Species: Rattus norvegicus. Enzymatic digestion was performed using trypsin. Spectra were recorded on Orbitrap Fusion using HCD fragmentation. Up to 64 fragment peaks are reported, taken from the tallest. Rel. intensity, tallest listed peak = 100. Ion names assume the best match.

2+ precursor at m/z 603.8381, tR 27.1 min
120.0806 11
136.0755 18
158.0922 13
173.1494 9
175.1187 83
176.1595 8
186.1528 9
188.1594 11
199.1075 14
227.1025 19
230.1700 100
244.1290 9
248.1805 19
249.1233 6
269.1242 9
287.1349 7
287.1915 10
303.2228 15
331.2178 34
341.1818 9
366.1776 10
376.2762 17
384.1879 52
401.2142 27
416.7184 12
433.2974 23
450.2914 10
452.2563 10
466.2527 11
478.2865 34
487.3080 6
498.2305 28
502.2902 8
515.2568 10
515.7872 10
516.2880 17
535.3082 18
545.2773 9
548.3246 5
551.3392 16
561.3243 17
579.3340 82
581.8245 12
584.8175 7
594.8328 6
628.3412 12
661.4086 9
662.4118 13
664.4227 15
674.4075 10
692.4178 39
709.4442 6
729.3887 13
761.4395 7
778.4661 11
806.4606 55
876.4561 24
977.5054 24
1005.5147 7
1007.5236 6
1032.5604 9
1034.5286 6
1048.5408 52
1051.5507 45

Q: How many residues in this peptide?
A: It contains 8 residues.

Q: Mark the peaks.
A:
230.1700  tag ion
175.1187  y1+
579.3340  b3+
806.4606  b5+
384.1879  y3-NH3+
692.4178  b4+
331.2178  b1+
478.2865  b2+
498.2305  y4-NH3+
401.2142  y3+
876.4561  y7+
227.1025  internal-PE
561.3243  b3-H2O+
551.3392  a3+
303.2228  a1+
664.4227  a4+
199.1075  internal-PE-CO
729.3887  y6+
158.0922  y1-NH3+
628.3412  y5+
778.4661  a5+
120.0806  Imm-F
450.2914  a2+
674.4075  b4-H2O+
515.2568  y4+
1032.5604  b7+
287.1349  y2-NH3+
594.8328  prec-H2O++
249.1233  internal-FT

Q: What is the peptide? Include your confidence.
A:
#1 [+229.1629]-TFTINPER | 99%

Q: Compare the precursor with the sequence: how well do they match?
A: The calculated m/z comes out at 603.8376, for an error of +0.8 ppm.

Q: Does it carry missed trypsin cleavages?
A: No, none.

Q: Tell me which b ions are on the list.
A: b1, b2, b3, b4, b5 and b7.

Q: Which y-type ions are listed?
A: y1, y3, y4, y5, y6 and y7.